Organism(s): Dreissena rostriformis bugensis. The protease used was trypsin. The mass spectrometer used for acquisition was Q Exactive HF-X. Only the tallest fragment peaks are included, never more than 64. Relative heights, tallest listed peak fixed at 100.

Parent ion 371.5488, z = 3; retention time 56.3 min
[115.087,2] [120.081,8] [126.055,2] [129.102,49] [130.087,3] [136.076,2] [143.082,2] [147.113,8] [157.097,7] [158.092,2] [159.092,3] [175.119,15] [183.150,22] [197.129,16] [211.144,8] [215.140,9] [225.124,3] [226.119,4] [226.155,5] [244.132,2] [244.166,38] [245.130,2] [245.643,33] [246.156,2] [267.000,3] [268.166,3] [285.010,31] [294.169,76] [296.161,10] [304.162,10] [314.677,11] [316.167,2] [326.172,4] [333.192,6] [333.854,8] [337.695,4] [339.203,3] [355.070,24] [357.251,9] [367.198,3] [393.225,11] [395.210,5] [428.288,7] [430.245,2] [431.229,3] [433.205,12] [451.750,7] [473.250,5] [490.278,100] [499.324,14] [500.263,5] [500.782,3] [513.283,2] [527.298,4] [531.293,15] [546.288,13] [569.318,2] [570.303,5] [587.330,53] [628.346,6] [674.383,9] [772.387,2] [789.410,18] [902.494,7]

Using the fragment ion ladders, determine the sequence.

The uncharged mass of the precursor at m/z 371.5488 (3+) is 1111.625 Da.

The y-ion series, read from the C-terminus, with a start of 19.018 (water plus a proton):
y1 175.119: +156.101 = R
y2 304.162: +129.043 = E
y3 433.205: +129.043 = E
y4 546.288: +113.083 = L/I
y5 674.383: +128.095 = K
y6 789.410: +115.027 = D
y7 902.494: +113.084 = L/I
Spacing between the final y ion and MH+: 210.14 = a gap that fits L/I + P (order open)

So far the sequence reads (210.14 Da)LDKLEER, with masses in place of the unread parts. L = Leu or Ile.

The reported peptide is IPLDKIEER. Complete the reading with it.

Gap 210.14 -> IP (210.137)
Total: 1111.624 Da calculated, 1111.625 Da from the precursor.

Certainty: very strong
Labelled peaks:
158.092  y1-NH3
175.119  y1
183.150  a2
211.144  b2
304.162  y2
333.854  y8(3+)
337.695  y5(2+)
395.210  y6(2+)
433.205  y3
451.750  y7(2+)
546.288  y4
674.383  y5
772.387  y6-NH3
789.410  y6
902.494  y7